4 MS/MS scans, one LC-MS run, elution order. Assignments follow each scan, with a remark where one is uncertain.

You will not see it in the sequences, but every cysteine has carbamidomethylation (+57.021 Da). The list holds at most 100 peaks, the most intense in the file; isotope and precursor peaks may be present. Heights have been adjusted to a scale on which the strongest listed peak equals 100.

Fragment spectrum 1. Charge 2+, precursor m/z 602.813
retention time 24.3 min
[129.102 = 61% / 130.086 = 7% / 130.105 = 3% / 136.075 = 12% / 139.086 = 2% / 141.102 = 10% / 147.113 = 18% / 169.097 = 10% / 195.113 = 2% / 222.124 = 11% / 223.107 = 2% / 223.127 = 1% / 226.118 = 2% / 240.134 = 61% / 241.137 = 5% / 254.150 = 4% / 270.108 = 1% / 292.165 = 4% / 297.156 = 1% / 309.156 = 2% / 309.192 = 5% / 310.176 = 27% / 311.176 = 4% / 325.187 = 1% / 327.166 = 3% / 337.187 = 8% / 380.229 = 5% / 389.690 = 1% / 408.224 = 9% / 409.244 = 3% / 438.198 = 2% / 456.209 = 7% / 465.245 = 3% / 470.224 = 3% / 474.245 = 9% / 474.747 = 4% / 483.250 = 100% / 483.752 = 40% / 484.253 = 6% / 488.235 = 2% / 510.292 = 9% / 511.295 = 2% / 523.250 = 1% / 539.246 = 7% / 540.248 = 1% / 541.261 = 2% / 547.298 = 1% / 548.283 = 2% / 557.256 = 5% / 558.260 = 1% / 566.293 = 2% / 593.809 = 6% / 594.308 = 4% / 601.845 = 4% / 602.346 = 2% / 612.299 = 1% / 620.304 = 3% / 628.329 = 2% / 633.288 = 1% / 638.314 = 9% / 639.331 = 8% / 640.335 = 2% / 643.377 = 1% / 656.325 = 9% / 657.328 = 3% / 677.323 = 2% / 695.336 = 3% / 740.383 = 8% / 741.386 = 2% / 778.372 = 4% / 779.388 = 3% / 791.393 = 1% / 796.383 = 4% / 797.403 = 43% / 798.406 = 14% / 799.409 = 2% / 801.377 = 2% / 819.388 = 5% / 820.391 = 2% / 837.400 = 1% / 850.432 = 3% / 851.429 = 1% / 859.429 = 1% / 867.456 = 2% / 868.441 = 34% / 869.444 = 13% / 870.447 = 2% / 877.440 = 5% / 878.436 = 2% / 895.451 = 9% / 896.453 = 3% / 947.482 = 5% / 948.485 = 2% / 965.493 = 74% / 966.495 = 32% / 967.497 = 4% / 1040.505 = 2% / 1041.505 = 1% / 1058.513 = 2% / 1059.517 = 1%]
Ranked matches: unknown

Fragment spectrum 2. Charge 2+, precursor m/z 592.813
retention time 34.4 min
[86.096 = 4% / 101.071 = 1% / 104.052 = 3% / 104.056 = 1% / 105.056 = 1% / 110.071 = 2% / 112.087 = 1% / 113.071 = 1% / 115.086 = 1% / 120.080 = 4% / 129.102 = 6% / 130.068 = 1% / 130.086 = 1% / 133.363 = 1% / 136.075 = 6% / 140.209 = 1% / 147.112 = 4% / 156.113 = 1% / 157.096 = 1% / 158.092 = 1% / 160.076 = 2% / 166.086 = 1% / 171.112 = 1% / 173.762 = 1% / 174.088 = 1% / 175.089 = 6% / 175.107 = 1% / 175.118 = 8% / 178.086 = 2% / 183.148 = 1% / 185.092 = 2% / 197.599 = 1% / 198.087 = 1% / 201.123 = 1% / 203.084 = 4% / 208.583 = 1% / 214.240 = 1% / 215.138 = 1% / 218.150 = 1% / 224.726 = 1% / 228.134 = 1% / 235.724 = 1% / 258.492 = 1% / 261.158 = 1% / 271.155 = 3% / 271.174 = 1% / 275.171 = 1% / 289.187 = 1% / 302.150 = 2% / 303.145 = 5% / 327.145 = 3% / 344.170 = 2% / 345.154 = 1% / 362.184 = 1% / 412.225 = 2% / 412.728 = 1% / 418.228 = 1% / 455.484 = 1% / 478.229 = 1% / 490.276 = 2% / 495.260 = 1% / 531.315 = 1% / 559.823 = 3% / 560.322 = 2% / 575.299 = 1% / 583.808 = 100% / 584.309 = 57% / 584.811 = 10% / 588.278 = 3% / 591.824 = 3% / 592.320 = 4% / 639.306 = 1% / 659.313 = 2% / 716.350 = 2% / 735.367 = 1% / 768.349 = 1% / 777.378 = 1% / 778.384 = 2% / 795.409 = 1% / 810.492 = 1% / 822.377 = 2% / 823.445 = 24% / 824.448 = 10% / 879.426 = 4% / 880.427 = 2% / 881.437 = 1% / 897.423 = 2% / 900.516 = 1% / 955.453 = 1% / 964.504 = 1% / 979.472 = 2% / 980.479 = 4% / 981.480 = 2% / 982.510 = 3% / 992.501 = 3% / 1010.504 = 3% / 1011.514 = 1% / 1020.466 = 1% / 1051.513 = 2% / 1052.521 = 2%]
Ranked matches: unknown

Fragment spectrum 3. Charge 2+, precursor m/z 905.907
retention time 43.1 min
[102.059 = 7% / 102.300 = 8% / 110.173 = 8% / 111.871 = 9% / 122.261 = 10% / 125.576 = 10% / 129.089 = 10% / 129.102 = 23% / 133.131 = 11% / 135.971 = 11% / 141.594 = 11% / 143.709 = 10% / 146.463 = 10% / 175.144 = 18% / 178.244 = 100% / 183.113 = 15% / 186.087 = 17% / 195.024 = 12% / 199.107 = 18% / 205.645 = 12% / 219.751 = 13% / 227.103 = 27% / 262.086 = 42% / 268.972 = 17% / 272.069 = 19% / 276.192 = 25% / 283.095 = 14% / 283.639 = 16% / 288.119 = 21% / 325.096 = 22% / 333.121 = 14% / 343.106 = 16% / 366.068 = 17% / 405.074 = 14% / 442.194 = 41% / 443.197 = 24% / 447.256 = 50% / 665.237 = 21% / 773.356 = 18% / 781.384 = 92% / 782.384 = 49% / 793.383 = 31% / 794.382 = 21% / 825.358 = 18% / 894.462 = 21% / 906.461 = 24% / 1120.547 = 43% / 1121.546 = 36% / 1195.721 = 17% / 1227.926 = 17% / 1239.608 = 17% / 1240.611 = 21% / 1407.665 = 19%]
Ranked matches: no confident match

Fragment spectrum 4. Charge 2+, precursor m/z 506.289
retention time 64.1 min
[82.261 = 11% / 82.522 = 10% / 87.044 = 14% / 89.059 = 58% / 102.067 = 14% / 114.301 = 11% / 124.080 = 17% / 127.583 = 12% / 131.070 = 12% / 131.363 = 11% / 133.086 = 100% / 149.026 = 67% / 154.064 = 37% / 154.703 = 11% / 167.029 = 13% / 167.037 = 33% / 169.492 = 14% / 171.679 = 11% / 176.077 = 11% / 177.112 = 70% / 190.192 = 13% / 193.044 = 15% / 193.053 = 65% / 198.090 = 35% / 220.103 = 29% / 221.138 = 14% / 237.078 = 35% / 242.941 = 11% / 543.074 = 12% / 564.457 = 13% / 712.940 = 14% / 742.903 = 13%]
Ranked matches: unassigned

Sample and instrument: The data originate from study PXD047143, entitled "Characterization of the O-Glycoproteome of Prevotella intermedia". The biological material was derived from Prevotella intermedia ATCC 25611 = DSM 20706. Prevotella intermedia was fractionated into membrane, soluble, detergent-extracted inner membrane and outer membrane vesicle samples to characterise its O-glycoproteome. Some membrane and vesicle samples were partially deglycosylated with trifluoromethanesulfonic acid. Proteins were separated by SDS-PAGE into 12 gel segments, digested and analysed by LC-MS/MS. Experimental condition: strain: ATCC 25611. enzyme=trypsin. The peptides were measured on Orbitrap Fusion Lumos.